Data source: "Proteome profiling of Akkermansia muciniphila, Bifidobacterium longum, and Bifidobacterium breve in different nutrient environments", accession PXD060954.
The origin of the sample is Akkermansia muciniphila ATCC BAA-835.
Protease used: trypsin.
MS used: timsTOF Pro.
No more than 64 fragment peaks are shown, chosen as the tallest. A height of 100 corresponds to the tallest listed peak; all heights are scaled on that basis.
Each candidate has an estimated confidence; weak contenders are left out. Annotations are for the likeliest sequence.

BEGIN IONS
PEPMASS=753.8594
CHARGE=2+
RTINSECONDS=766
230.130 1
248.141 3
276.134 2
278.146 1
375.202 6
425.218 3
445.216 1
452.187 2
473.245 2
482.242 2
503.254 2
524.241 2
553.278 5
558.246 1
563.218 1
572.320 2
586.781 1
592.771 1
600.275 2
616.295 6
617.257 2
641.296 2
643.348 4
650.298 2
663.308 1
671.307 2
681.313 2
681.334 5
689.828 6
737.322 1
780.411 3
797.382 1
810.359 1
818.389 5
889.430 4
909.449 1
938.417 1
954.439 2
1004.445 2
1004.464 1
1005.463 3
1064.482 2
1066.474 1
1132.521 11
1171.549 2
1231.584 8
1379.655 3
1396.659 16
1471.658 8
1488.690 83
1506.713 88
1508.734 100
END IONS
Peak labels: 248.14: a2; 276.13: b2; 375.20: b3; 425.22: y3; 445.22: y8^2; 482.24: y4; 503.25: b4; 553.28: y5; 558.25: y10-NH3^2; 600.28: b5-H2O; 616.30: y11^2; 671.31: b6-H2O; 681.31: y12-NH3^2; 681.33: y6; 689.83: y12^2; 818.39: y7; 889.43: y8; 954.44: b8; 1004.46: y9; 1064.48: b10-H2O; 1132.52: y10; 1231.58: y11; 1506.71: prec
Shortlist:
1. QFVQDAHQAGFMK (near certain)
Chemical formula: C67H99N19O19S | Intensity explained: 40% | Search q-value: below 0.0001 | Residues whose order the peaks leave open: F11-K13